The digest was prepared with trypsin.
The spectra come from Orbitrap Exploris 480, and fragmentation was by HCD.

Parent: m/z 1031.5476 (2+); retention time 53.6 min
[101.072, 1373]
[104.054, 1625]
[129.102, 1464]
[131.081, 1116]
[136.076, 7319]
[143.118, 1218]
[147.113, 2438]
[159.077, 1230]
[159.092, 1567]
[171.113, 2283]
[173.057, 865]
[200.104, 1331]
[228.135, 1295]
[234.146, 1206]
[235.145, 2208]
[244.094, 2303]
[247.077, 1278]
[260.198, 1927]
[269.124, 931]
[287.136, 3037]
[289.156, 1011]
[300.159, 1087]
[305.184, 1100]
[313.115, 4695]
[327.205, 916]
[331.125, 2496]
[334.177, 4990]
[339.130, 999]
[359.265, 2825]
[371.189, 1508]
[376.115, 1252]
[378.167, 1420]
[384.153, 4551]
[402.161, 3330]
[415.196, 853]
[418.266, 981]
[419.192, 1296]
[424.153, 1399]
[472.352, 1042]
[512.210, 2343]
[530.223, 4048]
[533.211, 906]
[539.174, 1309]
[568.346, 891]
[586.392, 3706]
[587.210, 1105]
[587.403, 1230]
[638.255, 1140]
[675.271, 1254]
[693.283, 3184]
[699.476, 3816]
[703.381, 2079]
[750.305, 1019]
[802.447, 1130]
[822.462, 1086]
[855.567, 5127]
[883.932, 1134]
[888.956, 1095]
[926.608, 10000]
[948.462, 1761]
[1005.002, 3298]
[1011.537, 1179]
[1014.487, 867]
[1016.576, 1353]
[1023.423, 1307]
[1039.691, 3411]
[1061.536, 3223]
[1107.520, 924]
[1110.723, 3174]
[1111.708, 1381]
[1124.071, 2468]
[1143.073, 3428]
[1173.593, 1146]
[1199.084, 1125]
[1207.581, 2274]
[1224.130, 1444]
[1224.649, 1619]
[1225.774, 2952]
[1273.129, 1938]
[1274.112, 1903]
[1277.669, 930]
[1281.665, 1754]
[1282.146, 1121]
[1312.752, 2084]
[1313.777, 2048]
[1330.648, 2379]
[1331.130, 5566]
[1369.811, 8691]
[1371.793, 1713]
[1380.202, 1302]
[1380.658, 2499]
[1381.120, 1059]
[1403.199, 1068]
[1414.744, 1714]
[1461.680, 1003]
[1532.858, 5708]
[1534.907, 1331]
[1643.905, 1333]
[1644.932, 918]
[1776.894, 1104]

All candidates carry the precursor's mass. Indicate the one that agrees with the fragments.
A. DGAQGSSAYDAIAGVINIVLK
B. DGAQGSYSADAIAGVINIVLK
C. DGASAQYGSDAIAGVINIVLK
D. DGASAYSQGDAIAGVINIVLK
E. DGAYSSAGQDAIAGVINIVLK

DGASAQYGSDAIAGVINIVLK (C). Matched b and y ions: 13 for A, 13 for B, 20 for C, 15 for D and 13 for E.

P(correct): 0.99
Peak labels:
101.072,immonium Q
129.102,y1-H2O
131.081,int(AS-CO)
136.076,immonium Y
147.113,y1
159.077,int(AS)
173.057,b2
200.104,int(AQ)
228.135,int(IN)
244.094,b3
260.198,y2
269.124,int(SAQ-H2O)
287.136,int(SAQ)
300.159,int(DAI)
313.115,b4-H2O
327.205,int(VIN)
331.125,b4
359.265,y3
384.153,b5-H2O
402.161,b5
472.352,y4
512.210,b6-H2O
530.223,b6
586.392,y5
675.271,b7-H2O
693.283,b7
699.476,y6
750.305,b8
822.462,y16-NH3(2+)
855.567,y8
926.608,y9
1039.691,y10
1110.723,y11
1225.774,y12
1369.811,y14
1532.858,y15
1643.905,y16-NH3